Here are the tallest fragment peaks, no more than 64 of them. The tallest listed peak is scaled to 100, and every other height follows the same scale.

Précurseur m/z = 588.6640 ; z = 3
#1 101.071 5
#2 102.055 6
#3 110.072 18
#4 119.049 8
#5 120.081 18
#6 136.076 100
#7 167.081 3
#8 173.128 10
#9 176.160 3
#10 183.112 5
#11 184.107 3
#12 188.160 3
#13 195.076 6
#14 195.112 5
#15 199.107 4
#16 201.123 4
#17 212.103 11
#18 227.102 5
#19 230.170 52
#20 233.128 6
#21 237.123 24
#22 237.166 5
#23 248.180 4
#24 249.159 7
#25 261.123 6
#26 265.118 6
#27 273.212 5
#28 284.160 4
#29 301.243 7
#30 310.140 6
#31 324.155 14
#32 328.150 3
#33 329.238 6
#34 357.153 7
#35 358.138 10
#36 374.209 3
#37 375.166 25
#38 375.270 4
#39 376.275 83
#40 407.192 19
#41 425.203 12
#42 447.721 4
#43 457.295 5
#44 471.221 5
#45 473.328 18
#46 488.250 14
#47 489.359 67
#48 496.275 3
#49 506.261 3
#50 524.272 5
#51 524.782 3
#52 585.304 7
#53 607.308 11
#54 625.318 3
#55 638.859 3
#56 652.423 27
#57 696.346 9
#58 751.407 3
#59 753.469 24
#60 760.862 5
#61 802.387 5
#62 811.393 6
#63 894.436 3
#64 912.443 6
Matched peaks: 376.275 is y(1) +K(tmt), 489.359 is y(2) +L, 652.423 is y(3) +Y, 753.469 is y(4) +T, 212.103 is b(2) +NP, 375.166 is b(3) +Y, 488.250 is b(4) +L, 585.304 is b(5) +P, 811.393 is b(7) +PE, 912.443 is b(8) +T, 195.076 is b(2)-NH3, 357.153 is b(3)-H2O, 358.138 is b(3)-NH3, 471.221 is b(4)-NH3, 894.436 is b(8)-H2O, 184.107 is a(2), 173.128 is TV-CO internal, 183.112 is TV-H2O internal, 195.112 is PP internal, 199.107 is PE-CO internal, 201.123 is TV internal, 227.102 is PE internal, 233.128 is PY-CO internal, 237.123 is TY-CO internal, 261.123 is PY internal, 265.118 is TY internal, 310.140 is PET-H2O internal, 324.155 is PPE internal, 328.150 is PET internal, 374.209 is PYL internal, 425.203 is PPET internal, 524.272 is PPETV internal, 625.318 is PPETVT internal, 102.055 is immonium E, 136.076 is immonium Y, 230.170 is cleaved tag
Sequences that fit: {"NPYLPPETVTYLK(tmt)": "99%"}
Modified residues: a TMT 6/10/11-plex tag on K13; Formula: C81[13C]4H131N16[15N]O23; Explained intensity: 75%; Cleavages seen: 10 of 12; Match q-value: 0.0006; Precursor neutral mass: 1762.970 Da; Order not shown by the fragments: N1-P2, P6-E7

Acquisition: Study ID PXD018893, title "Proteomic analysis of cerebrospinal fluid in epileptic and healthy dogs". Sample source (organism): Canis lupus familiaris. Cerebrospinal fluid proteomes of healthy dogs, dogs with idiopathic epilepsy with or without antiepileptic medication, and dogs with seizures due to structural brain abnormalities were compared. Individual samples were TMT-labelled and multiplexed with a pooled internal standard. The sample: material: cerebrospinal fluid. Protein cleavage by trypsin. Acquisition was done on Q Exactive Plus.